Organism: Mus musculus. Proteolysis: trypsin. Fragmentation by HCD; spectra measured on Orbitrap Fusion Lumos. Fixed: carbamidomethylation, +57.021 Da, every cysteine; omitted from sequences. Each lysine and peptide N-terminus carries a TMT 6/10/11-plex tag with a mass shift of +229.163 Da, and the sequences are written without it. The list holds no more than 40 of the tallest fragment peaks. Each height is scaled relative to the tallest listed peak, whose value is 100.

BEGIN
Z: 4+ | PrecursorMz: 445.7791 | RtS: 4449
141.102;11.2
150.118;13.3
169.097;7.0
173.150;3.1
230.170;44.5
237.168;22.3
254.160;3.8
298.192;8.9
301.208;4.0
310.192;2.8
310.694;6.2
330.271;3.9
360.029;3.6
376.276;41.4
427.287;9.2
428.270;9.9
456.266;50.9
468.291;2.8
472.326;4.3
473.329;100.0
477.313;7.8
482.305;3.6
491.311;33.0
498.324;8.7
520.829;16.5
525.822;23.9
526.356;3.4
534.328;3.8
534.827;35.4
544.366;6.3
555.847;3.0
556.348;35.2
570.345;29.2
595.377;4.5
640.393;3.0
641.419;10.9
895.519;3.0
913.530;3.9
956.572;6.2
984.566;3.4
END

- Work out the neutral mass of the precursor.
  The value is 1779.087 Da, the product of (m/z − 1.00728) and 4.

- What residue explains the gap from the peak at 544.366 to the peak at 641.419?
  The gap amounts to 97.053; the matching residue is proline (P) at residue mass 97.053.

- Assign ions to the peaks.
  141.102 [PA-CO internal]; 169.097 [PA internal]; 230.170 [cleaved tag]; 237.168 [y2++]; 376.276 [y1+]; 428.270 [a2+]; 456.266 [b2+]; 473.329 [y2+]; 482.305 [b5-H2O++]; 491.311 [b5++]; 525.822 [b6-H2O++]; 526.356 [y3-H2O+]; 534.827 [b6++]; 544.366 [y3+]; 570.345 [b7++]; 641.419 [y4+]

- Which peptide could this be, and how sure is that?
  PEPAKSAPAPK
P(correct): 99%

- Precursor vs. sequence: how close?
  The calculated m/z equals 445.7789; accordingly, the error equals +0.6 ppm.

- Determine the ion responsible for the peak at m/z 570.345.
  For m/z 570.345, the assignment is b7++: the first 7 residues (PEPAKSA), charge 2+.

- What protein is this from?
  Histone H2B type 1-C/E/G (H2bc4, Q6ZWY9), residues 2 to 12; the same sequence is also encoded elsewhere (other genes: 5).